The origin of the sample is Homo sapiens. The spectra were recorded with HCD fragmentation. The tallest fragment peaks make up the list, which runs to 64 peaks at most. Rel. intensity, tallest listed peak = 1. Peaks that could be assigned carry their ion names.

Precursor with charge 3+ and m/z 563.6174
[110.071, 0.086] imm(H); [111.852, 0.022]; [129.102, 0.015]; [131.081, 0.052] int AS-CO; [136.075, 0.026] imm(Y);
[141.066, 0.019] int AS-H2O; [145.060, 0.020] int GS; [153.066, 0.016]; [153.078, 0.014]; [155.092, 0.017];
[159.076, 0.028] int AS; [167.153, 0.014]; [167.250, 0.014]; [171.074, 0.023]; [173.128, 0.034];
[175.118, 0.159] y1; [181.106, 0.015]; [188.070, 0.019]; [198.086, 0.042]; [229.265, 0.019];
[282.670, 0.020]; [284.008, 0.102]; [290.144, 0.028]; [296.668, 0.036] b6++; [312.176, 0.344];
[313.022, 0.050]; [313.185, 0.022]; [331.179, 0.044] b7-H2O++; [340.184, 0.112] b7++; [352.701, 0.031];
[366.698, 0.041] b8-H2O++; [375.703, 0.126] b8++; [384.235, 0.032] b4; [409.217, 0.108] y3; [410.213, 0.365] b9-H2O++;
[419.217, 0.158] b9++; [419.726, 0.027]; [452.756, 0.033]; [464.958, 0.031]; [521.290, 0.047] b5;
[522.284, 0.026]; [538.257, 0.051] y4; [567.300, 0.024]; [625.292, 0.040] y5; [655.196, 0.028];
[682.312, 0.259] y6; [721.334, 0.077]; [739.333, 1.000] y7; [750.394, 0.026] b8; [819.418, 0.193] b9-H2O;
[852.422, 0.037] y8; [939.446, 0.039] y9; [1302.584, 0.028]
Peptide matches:
#1 GGLRHASASIGGSEAYR, probability 99%
Elemental formula: C70H113N25O24
Theoretical neutral mass: 1687.8390 Da
Share of listed intensity explained: 73%
Bond coverage: 12 of 16
Precursor neutral mass: 1687.830 Da
Residues whose order the peaks leave open: G1-R4, A15-Y16